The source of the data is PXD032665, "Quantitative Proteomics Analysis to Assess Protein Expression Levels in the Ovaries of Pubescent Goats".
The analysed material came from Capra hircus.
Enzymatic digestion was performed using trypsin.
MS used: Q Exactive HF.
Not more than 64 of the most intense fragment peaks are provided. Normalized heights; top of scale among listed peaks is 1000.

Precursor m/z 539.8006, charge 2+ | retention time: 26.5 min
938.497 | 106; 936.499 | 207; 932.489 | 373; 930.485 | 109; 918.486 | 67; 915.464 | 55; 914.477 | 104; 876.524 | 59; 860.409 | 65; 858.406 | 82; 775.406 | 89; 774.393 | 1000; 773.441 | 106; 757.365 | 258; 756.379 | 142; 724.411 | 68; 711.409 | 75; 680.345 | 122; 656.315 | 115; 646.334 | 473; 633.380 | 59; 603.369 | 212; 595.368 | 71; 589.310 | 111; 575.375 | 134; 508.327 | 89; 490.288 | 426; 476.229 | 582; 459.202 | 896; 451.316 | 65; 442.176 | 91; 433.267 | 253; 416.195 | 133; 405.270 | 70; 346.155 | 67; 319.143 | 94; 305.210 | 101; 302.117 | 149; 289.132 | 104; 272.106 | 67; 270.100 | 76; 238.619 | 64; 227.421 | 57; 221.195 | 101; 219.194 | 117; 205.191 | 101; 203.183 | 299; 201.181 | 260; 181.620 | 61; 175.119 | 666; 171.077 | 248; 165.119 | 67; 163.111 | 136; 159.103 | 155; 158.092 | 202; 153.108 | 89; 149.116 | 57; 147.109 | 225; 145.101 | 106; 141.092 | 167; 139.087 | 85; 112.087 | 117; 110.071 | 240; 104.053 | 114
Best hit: [+304.2054]-QGLP[+15.9949]GMR 0.65
Neutral mass: 1077.587 Da
Matched peaks:
mz,ion
104.053,immonium M
112.087,immonium R-17
158.092,y1-17
175.119,y1
238.619,y4^2
289.132,y2-17
302.117,P[+15.9949]GM internal
305.210,intact tag
346.155,y3-17
405.270,a1
433.267,b1
459.202,y4-17
476.229,y4
490.288,b2
575.375,a3
589.310,y5
603.369,b3
646.334,y6
773.441,b5